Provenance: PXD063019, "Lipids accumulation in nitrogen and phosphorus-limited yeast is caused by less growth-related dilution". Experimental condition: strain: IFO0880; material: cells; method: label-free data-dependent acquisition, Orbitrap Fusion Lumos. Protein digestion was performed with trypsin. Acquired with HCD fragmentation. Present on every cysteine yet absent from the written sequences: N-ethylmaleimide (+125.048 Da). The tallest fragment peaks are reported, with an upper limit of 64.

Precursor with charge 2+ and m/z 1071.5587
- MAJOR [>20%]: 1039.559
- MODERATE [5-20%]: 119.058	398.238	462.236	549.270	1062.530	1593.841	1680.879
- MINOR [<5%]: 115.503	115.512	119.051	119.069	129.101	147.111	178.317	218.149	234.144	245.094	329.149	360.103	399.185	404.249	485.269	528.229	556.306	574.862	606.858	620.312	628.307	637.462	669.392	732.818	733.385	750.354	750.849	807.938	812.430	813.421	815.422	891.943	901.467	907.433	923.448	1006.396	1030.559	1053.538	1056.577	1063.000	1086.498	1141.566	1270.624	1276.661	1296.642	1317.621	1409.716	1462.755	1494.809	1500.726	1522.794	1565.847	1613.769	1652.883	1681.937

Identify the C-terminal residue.
K, lysine.

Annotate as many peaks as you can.
mz,ion
147.111,y1 +K
218.149,y2 +A
462.236,y4 +PM[Oxidation]
549.270,y5 +S
620.312,y6 +A
733.385,y7 +L
606.858,y11 2+
807.938,y15 2+
399.185,b4
528.229,b5 +E
1086.498,b10
1296.642,b12 +PI
1409.716,b13 +I
1522.794,b14 +L
1593.841,b15 +A
1680.879,b16 +S
129.101,y1-H2O
398.238,y4-CH4SO
485.269,y5-CH4SO
556.306,y6-CH4SO
669.392,y7-CH4SO
574.862,y11-CH4SO 2+
1494.809,a14
1565.847,a15
1652.883,a16
1039.559,p-CH4SO 2+

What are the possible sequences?
[Gln->pyro-Glu]-QSSLELSSDRPIILASPM[Oxidation]AK, probability 0.99

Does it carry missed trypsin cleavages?
None present.